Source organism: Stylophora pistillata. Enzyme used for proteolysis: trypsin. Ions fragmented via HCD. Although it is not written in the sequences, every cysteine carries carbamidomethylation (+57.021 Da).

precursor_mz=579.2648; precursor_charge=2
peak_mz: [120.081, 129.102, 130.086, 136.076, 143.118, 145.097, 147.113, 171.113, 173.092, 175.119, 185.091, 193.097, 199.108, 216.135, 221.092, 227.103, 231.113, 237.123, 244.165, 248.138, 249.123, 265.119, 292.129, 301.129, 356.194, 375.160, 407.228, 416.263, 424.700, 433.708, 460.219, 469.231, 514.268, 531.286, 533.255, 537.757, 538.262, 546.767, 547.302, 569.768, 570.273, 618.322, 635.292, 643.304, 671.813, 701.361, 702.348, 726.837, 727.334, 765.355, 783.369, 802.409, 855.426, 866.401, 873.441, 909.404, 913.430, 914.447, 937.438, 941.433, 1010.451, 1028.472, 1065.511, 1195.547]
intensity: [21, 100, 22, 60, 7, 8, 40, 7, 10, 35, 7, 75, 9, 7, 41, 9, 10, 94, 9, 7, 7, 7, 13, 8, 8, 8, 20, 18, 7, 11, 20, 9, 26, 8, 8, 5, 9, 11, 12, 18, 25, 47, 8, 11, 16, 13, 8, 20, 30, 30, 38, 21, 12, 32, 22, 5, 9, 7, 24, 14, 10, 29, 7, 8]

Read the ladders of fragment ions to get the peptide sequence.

The precursor at m/z 579.2648 with charge 2+ has a neutral mass of 1156.515 Da.

y ladder, starting at 19.018 for water plus a proton, read from the C-terminus:
y1 175.119: +156.101 = R
y3 416.263: +241.144 = a gap, perhaps L/I + Q
y4 531.286: +115.023 = D
y5 618.322: +87.036 = S
y6 765.355: +147.033 = M(+15.99)
y7 866.401: +101.046 = T
y8 937.438: +71.037 = A
Between the last y ion and the whole peptide (MH+): 220.08 = a gap, perhaps G + Y

b ladder, starting at 1.007 for a proton, read from the N-terminus:
b2 221.092: +220.085 = a gap, perhaps G + Y
b3 292.129: +71.037 = A

So far the sequence reads <220.085>ATM[+15.9949]SD<241.144>R, with masses in place of the unread parts.

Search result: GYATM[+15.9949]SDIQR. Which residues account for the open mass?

220.085 = GY (calculated 220.085)
241.144 = IQ (calculated 241.143)
Peptide mass: 1156.518 Da (calculated).

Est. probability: 99%
Fragment ions:
175.12	y1+
416.26	y3+
531.29	y4+
618.32	y5+
765.36	y6+
866.40	y7+
433.71	y7++
937.44	y8+
469.23	y8++
221.09	b2+
292.13	b3+
514.27	y4-NH3+
701.36	y6-CH4SO+
802.41	y7-CH4SO+
424.70	y7-H2O++
873.44	y8-CH4SO+
460.22	y8-H2O++
375.16	b4-H2O+
193.10	a2+
136.08	imm. Y